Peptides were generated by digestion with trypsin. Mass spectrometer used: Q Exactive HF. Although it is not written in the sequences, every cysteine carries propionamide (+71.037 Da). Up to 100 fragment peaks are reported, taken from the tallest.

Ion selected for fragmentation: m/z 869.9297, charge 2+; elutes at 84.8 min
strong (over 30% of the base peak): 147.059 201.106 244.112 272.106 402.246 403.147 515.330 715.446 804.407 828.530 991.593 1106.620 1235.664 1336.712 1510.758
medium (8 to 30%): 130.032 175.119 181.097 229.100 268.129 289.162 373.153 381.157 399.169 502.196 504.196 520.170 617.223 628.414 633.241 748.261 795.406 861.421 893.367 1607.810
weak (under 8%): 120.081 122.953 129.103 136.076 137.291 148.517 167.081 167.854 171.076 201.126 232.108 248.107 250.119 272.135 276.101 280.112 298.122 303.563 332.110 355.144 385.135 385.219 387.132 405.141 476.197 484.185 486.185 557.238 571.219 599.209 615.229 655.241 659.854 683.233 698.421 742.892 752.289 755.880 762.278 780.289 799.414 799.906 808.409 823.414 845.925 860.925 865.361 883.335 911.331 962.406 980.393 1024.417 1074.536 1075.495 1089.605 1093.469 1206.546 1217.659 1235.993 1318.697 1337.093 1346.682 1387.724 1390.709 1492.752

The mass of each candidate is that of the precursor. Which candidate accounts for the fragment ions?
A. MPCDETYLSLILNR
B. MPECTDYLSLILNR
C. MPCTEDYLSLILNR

C

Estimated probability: 0.99
Marked peaks: 175.119 y1 | 289.162 y2 | 402.246 y3 | 515.330 y4 | 628.414 y5 | 715.446 y6 | 828.530 y7 | 991.593 y8 | 1106.620 y9 | 1235.664 y10 | 1336.712 y11 | 1510.758 y12 | 755.880 y12^2+ | 1607.810 y13 | 804.407 y13^2+ | 229.100 b2 | 403.147 b3 | 504.196 b4 | 633.241 b5 | 748.261 b6 | 911.331 b7 | 1024.417 b8 | 272.135 y2-NH3 | 385.219 y3-NH3 | 698.421 y6-NH3 | 1217.659 y10-H2O | 1318.697 y11-H2O | 659.854 y11-H2O^2+ | 1492.752 y12-H2O | 795.406 y13-H2O^2+ | 385.135 b3-H2O | 486.185 b4-H2O | 615.229 b5-H2O | 201.106 a2 | 476.197 a4 | 883.335 a7 | 860.925 parent-H2O^2+ | 861.421 parent-NH3^2+ | 244.112 PC-CO internal | 248.107 CT-CO internal | 272.106 PC internal | 276.101 CT internal | 355.144 PCT-H2O internal | 373.153 PCT internal | 387.132 CTE-H2O internal | 405.141 CTE internal | 502.196 PCTE internal | 520.170 CTED internal | 617.223 PCTED internal | 780.289 PCTEDY internal | 136.076 imm. Y